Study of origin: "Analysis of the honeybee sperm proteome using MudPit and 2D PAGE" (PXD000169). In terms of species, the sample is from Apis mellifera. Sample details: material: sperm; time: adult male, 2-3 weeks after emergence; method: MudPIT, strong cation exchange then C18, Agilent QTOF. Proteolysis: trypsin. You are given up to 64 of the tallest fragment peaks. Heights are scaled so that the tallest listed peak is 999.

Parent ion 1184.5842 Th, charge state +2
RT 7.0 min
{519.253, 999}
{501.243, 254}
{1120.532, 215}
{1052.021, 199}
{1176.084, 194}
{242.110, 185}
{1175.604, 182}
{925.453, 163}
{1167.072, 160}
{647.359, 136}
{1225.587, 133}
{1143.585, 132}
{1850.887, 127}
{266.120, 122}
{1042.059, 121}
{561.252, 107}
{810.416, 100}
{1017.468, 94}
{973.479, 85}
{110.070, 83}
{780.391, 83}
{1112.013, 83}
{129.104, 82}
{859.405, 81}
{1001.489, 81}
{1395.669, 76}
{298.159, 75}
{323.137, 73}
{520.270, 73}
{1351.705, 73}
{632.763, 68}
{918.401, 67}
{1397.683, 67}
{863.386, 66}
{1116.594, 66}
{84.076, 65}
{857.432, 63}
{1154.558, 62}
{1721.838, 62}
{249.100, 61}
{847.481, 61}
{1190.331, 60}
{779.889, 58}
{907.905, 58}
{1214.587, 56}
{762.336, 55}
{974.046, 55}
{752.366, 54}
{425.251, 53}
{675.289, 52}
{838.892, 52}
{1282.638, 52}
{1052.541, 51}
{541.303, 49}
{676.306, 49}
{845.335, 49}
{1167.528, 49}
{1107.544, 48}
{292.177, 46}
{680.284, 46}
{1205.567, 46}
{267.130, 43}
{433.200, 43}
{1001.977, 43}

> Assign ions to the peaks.
y5 = 519.253, y6 +K = 647.359, y7 +Y = 810.416, y8 +Y = 973.479, y10 +GI = 1143.585, y11 +A = 1214.587, y12 +H = 1351.705, y19^2 = 1001.489, y20^2 +T = 1052.021, b2 +HQ = 266.120, b5 +TGH = 561.252, b6 +N = 675.289, b7 +S = 762.336, b9 +GV = 918.401, b10 +V = 1017.468, b11 +H = 1154.558, b12 +A = 1225.587, b13 +G = 1282.638, b14 +I = 1395.669, b15^2 +Y = 779.889, b16 +Y = 1721.838, b17^2 +K = 925.453, y1-18 = 129.104, y5-18 = 501.243, y21-17^2 = 1107.544, b2-17 = 249.100, precursor-18^2 = 1175.604, precursor-17^2 = 1176.084, int. PGS = 242.110, Imm-H = 110.070, b15^2 isotope = 780.391, y19^2 isotope = 1001.977

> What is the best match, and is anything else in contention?
HQTGHNSGVVHAGIYYKPGSMK (very high)

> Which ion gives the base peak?
The signal at m/z 519.253 corresponds to y5, namely the last 5 residues (PGSMK), charge 1+.

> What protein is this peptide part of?
L-2-hydroxyglutarate dehydrogenase, mitochondrial (410999, A0A7M7GZX1), residues 83 to 104.

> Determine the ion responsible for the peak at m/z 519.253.
m/z: 519.253 | Ion: y5 | Description: the last 5 residues (PGSMK), charge 1+